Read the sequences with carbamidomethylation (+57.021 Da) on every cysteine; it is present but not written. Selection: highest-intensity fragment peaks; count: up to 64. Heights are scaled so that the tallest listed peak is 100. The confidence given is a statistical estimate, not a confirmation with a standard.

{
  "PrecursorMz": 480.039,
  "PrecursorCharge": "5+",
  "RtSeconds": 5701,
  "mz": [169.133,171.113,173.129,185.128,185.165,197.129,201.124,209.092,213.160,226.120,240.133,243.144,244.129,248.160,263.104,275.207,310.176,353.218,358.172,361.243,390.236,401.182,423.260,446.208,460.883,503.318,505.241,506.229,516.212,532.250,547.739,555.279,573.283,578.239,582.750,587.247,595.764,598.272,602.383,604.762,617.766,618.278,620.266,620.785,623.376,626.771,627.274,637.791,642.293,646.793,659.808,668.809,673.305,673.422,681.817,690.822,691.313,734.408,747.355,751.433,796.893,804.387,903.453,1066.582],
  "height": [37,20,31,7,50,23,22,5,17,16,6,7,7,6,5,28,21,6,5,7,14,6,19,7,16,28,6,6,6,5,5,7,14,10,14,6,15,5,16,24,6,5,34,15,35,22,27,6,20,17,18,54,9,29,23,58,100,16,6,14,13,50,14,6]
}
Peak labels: 226.12 (b2-17), 243.14 (b2), 248.16 (y2), 358.17 (b3), 361.24 (y3), 505.24 (b4), 532.25 (y9^2+), 620.27 (b5), 642.29 (y11^2+), 681.82 (y12-18^2+), 690.82 (y12^2+), 747.36 (y13^2+), 796.89 (y14^2+), 804.39 (b7), 903.45 (b8)
Proposed sequence: NKDFDAIVIPGYYTETGLITK with a calcium ion in place of two protons (+37.947 Da); the site is not settled, 90%
Taxon: Streptococcus mutans

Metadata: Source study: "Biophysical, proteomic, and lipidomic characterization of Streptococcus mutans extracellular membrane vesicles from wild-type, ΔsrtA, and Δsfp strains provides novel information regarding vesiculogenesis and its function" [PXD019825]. Sampled organism(s): Streptococcus mutans serotype C. Experimental condition: material: cytoplasmic membrane; medium: Terleckyj defined medium; genotype: srtA deletion. Protein digestion was performed with trypsin. Data acquired on Q Exactive HF.